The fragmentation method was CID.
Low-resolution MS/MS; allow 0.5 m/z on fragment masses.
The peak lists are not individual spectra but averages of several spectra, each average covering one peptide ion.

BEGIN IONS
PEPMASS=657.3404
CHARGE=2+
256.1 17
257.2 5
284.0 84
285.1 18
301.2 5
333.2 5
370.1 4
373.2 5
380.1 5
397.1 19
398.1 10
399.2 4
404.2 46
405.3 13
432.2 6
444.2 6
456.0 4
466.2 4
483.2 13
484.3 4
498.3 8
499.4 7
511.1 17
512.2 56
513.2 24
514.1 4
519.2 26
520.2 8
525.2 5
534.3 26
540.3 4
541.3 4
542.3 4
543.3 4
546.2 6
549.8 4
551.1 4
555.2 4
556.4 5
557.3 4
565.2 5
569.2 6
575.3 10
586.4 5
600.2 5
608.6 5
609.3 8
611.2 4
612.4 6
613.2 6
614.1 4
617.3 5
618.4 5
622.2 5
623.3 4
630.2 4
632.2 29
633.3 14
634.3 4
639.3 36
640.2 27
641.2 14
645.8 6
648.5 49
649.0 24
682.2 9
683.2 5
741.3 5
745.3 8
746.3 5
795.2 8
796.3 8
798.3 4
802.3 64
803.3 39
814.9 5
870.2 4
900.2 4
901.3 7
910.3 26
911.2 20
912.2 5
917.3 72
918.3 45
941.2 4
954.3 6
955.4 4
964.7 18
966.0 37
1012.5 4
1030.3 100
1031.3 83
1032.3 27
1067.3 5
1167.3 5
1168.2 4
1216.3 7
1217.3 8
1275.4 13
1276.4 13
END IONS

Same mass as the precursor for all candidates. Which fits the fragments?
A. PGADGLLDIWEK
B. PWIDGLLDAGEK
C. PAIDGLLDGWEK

Which one? B, PWIDGLLDAGEK. Compare the matched b and y ions: 7 for A, 19 for B and 9 for C.

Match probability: 99%
Fragment ions: a2 256.1 | b2 284.0 | y3 333.2 | b3 397.1 | y4 404.2 | y4 M+1 405.3 | b4 512.2 | b4 M+1 513.2 | y5 519.2 | y5 M+1 520.2 | b5-H2O 551.1 | b5 569.2 | y6 632.2 | y6 M+1 633.3 | precursor-H2O²⁺ 648.5 | b6 682.2 | y7 745.3 | y7 M+1 746.3 | b7 795.2 | y8 802.3 | y8 M+1 803.3 | b8 910.3 | b8 M+1 911.2 | y9 917.3 | y9 M+1 918.3 | y10-H2O 1012.5 | y10 1030.3 | y10 M+1 1031.3